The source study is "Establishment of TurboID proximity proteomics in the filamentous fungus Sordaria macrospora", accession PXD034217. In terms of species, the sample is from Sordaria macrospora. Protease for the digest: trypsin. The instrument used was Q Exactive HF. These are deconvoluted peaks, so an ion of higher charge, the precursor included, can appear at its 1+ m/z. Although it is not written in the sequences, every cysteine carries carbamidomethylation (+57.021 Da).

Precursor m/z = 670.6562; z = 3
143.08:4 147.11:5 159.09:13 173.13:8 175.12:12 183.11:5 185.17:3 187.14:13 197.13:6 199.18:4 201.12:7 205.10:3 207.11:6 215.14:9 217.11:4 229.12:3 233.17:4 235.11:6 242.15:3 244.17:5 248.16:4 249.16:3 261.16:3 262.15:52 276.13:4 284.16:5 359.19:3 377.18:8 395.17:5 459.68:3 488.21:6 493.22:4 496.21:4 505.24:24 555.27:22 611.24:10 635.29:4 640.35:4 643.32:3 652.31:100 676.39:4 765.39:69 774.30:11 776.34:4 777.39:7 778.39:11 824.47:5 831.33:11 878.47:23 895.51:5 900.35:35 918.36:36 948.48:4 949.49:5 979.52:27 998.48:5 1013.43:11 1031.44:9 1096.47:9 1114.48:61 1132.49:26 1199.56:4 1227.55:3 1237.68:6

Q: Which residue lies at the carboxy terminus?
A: Arginine, written R.

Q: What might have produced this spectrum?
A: AGEHTDYGSITLLFQDSR (confidence 0.99)

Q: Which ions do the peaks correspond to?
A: {"173.13": "internal SI-CO", "175.12": "y1", "183.11": "internal SI-H2O", "187.14": "internal IT-CO", "197.13": "internal IT-H2O", "201.12": "internal SI", "215.14": "internal IT", "233.17": "internal LF-CO", "261.16": "internal LF", "262.15": "y2", "276.13": "internal FQ", "359.19": "internal GSIT", "377.18": "y3", "395.17": "b4", "459.68": "b9++", "488.21": "y4-NH3", "496.21": "b5", "505.24": "y4", "611.24": "b6", "652.31": "y5", "765.39": "y6", "774.30": "b7", "831.33": "b8", "878.47": "y7", "900.35": "b9-H2O", "918.36": "b9", "979.52": "y8", "1013.43": "b10-H2O", "1031.44": "b10", "1114.48": "b11-H2O", "1132.49": "b11", "1227.55": "b12-H2O"}

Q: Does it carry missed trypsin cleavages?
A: No missed cleavages.

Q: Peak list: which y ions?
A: y1, y2, y3, y4, y5, y6, y7 and y8.

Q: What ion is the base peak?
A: Peak m/z 652.31 -> y5: the last 5 residues (FQDSR), charge 1+.